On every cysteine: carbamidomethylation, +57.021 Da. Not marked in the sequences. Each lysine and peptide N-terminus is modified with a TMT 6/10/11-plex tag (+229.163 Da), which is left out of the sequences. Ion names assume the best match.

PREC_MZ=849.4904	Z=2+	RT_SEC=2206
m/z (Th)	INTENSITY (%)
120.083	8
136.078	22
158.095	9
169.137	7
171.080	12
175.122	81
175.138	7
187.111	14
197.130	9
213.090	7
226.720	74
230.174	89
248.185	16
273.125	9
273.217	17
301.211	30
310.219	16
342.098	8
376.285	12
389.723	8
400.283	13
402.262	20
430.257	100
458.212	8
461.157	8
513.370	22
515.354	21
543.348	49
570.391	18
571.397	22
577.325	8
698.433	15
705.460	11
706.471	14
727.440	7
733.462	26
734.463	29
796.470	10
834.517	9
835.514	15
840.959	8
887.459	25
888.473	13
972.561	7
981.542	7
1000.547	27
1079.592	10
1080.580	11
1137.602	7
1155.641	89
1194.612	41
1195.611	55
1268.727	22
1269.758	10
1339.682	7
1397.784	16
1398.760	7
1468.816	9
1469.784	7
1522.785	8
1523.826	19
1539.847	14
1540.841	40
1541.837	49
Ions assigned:
175.12	y1
698.43	y6
1155.64	y10
1268.73	y11
1397.78	y12
301.21	b1
430.26	b2
543.35	b3
727.44	b5
887.46	b6
1000.55	b7
1523.83	b12
158.10	y1-NH3
273.13	y2-NH3
1137.60	y10-H2O
1079.59	b8-H2O
273.22	a1
402.26	a2
515.35	a3
972.56	a7
840.96	precursor-NH3 2+
169.14	int PV-CO
197.13	int PV
310.22	int LPV
458.21	int LPSC
230.17	whole tag
888.47	b6 isotope
1080.58	b8-H2O isotope
Proposed peptide: AELPSCLPVLVDR
P(correct): 0.99
Modified residues: only the fixed ones | Chemical formula: C72[13C]4H129N18[15N]O22S | Calculated mass: 1696.9385 Da | Bond coverage: 7 of 12 | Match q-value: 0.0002 | Observed mass: 1696.966 Da

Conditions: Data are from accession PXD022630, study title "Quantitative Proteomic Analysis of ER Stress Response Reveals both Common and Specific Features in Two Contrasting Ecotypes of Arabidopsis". Sample from Arabidopsis thaliana. Enzyme used for proteolysis: trypsin. Acquisition: HCD on Q Exactive.